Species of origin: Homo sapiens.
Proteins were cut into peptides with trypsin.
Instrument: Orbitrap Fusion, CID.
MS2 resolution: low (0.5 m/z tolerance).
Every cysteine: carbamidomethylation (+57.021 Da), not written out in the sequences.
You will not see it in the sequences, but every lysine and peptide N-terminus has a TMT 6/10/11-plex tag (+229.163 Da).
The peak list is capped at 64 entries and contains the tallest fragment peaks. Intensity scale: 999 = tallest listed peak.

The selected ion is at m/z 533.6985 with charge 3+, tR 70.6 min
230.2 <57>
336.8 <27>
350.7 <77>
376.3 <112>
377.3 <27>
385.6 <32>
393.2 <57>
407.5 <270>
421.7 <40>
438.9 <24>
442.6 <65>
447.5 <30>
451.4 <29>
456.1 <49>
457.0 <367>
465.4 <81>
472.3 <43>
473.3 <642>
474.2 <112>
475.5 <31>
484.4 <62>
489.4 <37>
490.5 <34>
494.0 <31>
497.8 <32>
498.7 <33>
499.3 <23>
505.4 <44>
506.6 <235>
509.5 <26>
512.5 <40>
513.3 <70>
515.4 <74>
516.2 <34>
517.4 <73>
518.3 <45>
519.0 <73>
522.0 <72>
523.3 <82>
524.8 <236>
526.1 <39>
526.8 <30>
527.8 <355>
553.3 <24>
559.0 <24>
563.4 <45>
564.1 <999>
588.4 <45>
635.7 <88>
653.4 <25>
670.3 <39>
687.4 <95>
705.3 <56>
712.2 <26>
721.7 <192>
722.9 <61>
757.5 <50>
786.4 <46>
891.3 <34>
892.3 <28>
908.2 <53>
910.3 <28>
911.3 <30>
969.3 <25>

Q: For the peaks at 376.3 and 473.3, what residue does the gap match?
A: The residue mass of proline (P) is 97.1, which matches the gap of 97.0.

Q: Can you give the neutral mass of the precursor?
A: 1598.074 Da, found by subtracting 1.00728 from the m/z and multiplying the difference by 3.

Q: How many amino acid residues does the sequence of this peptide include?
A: The peptide is 8 residues long.

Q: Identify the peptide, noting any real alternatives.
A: KLLVVDPK (prob. 0.99)

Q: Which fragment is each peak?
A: {"376.3": "y1", "473.3": "y2", "588.4": "y3", "687.4": "y4", "786.4": "y5", "407.5": "b3(2+)", "457.0": "b4(2+)", "564.1": "b6(2+)", "506.6": "b5(2+) or y7(2+)", "527.8": "p-18(3+)", "377.3": "y1 iso1", "474.2": "y2 iso1"}

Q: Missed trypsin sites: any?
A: The enzyme failed to cut after K1, giving a count of 1.

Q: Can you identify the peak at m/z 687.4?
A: The signal at m/z 687.4 is annotated y4: the last 4 residues (VDPK), charge 1+.

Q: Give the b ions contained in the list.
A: b3, b4 and b6.

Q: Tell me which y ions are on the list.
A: y1, y2, y3, y4 and y5.